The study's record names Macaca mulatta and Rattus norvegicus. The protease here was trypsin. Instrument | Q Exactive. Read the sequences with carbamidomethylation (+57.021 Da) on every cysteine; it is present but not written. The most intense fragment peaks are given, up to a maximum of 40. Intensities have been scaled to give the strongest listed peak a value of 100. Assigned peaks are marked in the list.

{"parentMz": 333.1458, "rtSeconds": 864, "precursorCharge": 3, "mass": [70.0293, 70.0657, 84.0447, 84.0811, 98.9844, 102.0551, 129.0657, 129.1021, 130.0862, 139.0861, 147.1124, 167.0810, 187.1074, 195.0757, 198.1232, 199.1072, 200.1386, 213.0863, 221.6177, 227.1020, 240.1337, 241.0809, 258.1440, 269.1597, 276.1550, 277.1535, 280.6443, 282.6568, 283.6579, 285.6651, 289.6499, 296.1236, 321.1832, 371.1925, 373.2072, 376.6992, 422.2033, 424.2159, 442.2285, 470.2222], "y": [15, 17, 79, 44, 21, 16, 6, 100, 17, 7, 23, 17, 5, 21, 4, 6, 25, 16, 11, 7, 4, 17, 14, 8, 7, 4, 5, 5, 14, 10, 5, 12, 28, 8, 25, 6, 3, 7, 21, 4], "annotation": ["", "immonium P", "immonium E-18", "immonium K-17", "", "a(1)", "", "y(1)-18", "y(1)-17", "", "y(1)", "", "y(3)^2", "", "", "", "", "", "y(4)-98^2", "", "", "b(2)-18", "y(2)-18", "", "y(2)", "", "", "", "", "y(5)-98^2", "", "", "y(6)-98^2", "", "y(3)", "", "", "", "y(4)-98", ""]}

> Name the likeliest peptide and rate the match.
1. EEAKS(ph)PEK, probability 99%

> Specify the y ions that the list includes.
y1, y2 and y3.

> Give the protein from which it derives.
Neurofilament heavy polypeptide (Nefh, P16884, Rattus norvegicus), residues 812 to 819; the same sequence is also encoded elsewhere (other genes: 2).

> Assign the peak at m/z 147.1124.
You are looking at y(1) at m/z 147.1124, which corresponds to the last residue (K), charge 1+.

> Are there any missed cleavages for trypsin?
1 in total, after K4.